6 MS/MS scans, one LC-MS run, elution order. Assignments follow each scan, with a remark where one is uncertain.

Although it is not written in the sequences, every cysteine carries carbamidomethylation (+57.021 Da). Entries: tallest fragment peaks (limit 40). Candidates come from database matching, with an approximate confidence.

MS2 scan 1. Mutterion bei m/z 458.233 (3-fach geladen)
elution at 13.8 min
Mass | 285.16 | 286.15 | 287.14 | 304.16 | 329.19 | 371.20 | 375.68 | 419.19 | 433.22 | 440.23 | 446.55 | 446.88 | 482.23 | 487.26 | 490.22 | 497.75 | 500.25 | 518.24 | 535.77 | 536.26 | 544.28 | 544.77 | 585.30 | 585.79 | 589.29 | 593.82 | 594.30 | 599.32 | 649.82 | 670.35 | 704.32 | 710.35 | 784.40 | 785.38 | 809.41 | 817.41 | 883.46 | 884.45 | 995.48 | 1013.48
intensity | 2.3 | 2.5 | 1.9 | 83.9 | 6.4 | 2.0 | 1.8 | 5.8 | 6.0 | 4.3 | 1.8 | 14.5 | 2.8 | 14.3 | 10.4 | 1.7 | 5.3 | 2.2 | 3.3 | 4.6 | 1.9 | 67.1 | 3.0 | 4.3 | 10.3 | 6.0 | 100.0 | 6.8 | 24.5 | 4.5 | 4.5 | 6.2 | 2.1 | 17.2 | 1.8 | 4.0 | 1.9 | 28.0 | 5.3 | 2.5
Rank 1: GQVN(deam)RIDVADER
Estimated confidence: secure, 99%
Modified residues: deamidation on N4
Elemental formula: C55H93N19O22
Observed mass: 1371.677 Da
Interpreted peaks: 304.16 y2, 419.19 y3, 490.22 y4, 589.29 y5, 704.32 y6, 817.41 y7, 487.26 y8++, 544.77 y9++, 594.30 y10++, 285.16 b3, 784.40 b7, 883.46 b8, 286.15 y2-H2O, 287.14 y2-NH3, 535.77 y9-H2O++, 536.26 y9-NH3++, 585.30 y10-H2O++, 585.79 y10-NH3++, 649.82 y11-NH3++, 371.20 int(VN(deam)R), 500.25 int(N(deam)RID)

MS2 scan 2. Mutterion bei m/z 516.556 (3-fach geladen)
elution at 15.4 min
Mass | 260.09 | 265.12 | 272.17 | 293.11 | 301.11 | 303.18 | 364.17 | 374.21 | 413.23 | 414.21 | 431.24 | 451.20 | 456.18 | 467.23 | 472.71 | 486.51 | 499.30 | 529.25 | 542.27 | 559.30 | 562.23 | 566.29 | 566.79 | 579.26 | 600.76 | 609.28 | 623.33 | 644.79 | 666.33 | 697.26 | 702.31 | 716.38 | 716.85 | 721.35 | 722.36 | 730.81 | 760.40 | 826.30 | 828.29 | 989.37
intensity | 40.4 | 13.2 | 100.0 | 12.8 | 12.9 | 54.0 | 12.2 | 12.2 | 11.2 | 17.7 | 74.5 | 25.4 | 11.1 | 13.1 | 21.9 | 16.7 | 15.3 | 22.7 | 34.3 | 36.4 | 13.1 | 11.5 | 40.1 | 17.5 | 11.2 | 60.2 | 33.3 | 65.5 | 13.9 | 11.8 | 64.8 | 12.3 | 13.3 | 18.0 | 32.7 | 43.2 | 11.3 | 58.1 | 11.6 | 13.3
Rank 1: SGDACIAEYQQAGR with a sodium ion in place of a proton (+21.982 Da) (unlocalised)
Estimated confidence: probable, 90%
Observed mass: 1546.646 Da
Interpreted peaks: 303.18 y3, 431.24 y4, 559.30 y5, 722.36 y6, 472.71 y8++, 529.25 y9++, 609.28 y10++, 644.79 y11++, 702.31 y12++, 730.81 y13++, 260.09 b3, 826.30 b8, 989.37 b9, 413.23 y4-H2O, 414.21 y4-NH3, 542.27 y5-NH3, 600.76 y10-NH3++

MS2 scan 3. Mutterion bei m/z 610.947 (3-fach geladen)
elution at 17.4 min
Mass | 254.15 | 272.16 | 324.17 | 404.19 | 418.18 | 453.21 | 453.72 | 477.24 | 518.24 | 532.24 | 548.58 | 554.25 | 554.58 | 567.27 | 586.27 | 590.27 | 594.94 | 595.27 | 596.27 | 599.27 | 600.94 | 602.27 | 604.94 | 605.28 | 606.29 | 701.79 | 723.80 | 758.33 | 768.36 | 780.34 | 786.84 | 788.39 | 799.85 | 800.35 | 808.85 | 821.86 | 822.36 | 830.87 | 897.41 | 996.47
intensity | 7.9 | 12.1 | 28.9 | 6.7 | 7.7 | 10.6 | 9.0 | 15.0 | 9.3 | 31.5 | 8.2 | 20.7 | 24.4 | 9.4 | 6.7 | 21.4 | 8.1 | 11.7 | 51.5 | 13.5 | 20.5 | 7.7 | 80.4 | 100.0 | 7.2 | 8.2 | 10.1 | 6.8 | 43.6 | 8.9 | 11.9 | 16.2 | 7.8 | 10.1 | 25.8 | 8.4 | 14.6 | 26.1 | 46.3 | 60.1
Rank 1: not identified
Observed mass: 1829.819 Da

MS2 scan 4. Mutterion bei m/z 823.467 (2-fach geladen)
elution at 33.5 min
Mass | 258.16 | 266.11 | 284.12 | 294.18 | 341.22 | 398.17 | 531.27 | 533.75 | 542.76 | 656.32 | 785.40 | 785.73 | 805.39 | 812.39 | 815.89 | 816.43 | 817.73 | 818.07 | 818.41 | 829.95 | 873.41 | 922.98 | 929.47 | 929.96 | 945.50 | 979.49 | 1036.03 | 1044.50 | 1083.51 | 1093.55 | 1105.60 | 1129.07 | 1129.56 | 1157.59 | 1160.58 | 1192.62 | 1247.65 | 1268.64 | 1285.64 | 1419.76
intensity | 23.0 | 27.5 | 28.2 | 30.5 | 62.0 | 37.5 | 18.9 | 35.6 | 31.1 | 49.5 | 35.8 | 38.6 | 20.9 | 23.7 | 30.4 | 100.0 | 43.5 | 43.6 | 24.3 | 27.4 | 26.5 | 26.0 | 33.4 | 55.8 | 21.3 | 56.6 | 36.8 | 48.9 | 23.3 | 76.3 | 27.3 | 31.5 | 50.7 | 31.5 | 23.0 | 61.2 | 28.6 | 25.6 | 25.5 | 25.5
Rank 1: IINLSSGGLFIATDKP
Estimated confidence: favoured, 75%
Runners-up: another sequence or form [outside chance, 25%]
Observed mass: 1644.919 Da
Interpreted peaks: 531.27 y5, 1105.60 y11, 1192.62 y12, 1419.76 y14, 341.22 b3

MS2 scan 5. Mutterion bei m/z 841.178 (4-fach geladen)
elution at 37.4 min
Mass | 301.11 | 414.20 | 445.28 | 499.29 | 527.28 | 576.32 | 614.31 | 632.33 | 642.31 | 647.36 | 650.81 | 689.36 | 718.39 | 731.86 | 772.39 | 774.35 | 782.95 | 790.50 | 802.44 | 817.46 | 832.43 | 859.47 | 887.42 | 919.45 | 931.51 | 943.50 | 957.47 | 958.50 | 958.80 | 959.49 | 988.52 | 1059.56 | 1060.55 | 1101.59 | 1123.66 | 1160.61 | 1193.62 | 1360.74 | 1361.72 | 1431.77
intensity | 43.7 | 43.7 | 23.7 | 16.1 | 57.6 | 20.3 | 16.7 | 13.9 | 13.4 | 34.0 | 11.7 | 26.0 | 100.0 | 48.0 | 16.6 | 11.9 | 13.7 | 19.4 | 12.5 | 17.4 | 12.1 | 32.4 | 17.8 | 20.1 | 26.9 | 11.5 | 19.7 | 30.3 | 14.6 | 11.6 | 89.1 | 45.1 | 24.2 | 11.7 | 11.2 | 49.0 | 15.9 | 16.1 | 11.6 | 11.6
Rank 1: N(deam)GQLISSAGQTQNIDTTSLASLTAGNVAAMGGLAK
Estimated confidence: probable, 95%
Modified residues: deamidation on N1
Elemental formula: C139H237N41O53S
Observed mass: 3360.683 Da
Interpreted peaks: 445.28 y5, 576.32 y6, 647.36 y7, 718.39 y8, 817.46 y9, 931.51 y10, 988.52 y11, 1059.56 y12, 1160.61 y13, 1360.74 y15, 1431.77 y16, 301.11 b3, 414.20 b4, 527.28 b5, 614.31 b6, 772.39 b8, 957.47 b10, 499.29 a5

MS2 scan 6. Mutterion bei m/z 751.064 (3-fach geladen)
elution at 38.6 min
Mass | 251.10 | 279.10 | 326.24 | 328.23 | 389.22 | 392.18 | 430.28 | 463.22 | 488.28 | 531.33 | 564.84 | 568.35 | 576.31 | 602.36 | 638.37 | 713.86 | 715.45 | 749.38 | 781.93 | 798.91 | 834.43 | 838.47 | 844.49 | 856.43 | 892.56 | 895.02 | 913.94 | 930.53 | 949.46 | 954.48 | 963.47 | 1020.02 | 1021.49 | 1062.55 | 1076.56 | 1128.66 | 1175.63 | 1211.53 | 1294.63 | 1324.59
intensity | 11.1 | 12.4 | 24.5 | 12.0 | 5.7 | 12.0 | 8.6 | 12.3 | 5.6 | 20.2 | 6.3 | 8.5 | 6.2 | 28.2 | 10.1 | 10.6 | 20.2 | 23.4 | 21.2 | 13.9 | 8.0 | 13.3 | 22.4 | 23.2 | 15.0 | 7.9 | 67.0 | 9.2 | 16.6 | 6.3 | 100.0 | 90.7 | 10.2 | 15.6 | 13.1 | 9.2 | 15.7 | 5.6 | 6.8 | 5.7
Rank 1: VLIVDDVASSGDTLELATALAR plus a sodium ion in place of a proton (+21.982 Da), site not determined
Estimated confidence: probable, 90%
Observed mass: 2250.170 Da
Interpreted peaks: 430.28 y4, 531.33 y5, 602.36 y6, 715.45 y7, 844.49 y8, 713.86 y14++, 749.38 y15++, 798.91 y16++, 856.43 y17++, 913.94 y18++, 963.47 y19++, 1020.02 y20++, 1076.56 y21++, 326.24 b3, 1294.63 b13, 954.48 y19-H2O++

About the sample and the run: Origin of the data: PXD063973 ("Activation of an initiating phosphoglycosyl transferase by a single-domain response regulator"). In terms of species, the sample is from Myxococcus xanthus DK 1622. Conditions of this sample: strain: DK1622 background; material: cells. enzyme=trypsin. Acquisition: HCD on Orbitrap Exploris 480.